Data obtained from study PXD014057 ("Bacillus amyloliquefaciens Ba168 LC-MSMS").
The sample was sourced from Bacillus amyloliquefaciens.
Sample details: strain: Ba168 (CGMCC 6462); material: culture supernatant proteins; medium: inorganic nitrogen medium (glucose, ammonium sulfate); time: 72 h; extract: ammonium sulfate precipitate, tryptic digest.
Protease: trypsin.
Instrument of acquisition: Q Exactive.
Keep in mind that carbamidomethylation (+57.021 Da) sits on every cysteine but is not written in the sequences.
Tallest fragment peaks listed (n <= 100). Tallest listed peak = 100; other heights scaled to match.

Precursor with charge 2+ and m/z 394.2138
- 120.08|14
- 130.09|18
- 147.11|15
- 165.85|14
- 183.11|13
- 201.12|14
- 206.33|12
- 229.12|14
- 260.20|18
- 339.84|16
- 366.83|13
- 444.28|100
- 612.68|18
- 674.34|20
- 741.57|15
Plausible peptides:
  LDDPSIK (almost certain, 99%)
Modifications: none
Mass error: +0.9 ppm
Matched intensity: 63%
Observed mass: 786.413 Da
Fragment annotation: 130.09 y1-NH3 | 147.11 y1 | 201.12 a2 | 229.12 b2 | 260.20 y2 | 444.28 y4 | 674.34 y6